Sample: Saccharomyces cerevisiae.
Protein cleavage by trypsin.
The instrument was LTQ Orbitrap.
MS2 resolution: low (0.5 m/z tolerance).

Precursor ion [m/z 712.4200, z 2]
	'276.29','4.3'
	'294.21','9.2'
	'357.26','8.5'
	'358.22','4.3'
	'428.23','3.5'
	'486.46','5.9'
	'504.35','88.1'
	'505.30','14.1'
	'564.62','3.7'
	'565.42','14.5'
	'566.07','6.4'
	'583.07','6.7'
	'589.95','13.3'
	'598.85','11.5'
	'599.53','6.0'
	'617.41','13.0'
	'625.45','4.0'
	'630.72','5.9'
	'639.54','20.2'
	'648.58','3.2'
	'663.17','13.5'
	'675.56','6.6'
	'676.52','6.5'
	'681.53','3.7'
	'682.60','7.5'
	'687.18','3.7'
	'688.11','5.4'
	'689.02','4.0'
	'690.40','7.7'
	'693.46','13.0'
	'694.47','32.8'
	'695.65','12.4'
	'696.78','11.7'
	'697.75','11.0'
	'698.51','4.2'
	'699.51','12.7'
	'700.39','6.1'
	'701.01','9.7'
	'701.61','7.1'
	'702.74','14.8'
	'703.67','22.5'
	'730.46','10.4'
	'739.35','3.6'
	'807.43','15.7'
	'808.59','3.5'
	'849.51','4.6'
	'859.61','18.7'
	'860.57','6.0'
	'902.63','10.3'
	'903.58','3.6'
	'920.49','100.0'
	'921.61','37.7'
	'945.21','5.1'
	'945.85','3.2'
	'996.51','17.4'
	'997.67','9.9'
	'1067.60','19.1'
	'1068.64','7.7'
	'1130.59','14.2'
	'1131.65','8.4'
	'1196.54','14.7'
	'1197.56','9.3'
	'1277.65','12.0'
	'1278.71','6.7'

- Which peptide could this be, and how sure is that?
  VKEAHELIPLFK
Match probability: 99%

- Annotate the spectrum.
  920.49: b8, 504.35: y4, 921.61: b8 isotope, 694.47: b6, 703.67: p-H2O 2+, 639.54: b11 2+, 1067.60: y9, 859.61: y7, 996.51: y8, 807.43: b7, 1196.54: y10, 565.42: b5, 1130.59: b10, 505.30: y4 isotope, 663.17: y11 2+, 589.95: y10-H2O 2+, 617.41: y5, 695.65: b6 isotope, 1277.65: b11, 598.85: y10 2+, 730.46: y6, 902.63: b8-H2O, 997.67: y8 isotope, 1197.56: y10 isotope, 294.21: y2, 357.26: b3, 1131.65: b10 isotope, 1068.64: y9 isotope, 1278.71: b11 isotope, 860.57: y7 isotope, 276.29: y2-H2O, 428.23: b4, 808.59: b7 isotope

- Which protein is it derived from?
  Acetyl-CoA hydrolase (ACH1, P32316), residues 20 to 31.

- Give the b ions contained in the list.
  b3, b4, b5, b6, b7, b8, b10 and b11.